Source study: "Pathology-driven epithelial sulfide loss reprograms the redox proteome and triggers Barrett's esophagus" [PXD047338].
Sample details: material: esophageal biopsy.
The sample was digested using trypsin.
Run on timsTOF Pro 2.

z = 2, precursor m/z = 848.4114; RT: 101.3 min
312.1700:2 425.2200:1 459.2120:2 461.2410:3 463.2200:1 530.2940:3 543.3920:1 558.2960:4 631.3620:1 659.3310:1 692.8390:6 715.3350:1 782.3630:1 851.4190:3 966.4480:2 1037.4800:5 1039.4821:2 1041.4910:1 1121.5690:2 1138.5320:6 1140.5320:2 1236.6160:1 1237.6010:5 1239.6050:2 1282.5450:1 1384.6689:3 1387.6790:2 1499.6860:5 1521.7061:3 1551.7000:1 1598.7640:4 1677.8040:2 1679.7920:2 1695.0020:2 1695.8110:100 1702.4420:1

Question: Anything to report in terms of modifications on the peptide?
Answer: Negative.

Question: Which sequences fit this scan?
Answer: PVDFVTADKFDENAK
Certainty: confident, 99%

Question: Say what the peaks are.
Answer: y4 461.2410 | y7 851.4190 | y8 966.4480 | y9 1037.4800 | y10 1138.5320 | y11 1237.6010 | y12 1384.6689 | y12^2 692.8390 | y13 1499.6860 | y14 1598.7640 | b5 558.2960 | b6 659.3310 | a5 530.2940 | prec 1695.8110 | int. DFVT 463.2200

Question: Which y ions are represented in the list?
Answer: y4, y7, y8, y9, y10, y11, y12, y13 and y14.

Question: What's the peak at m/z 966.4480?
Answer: m/z: 966.4480 | Ion: y8 | Description: the last 8 residues (DKFDENAK), charge 1+

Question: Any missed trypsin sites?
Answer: 1 missed, following K9.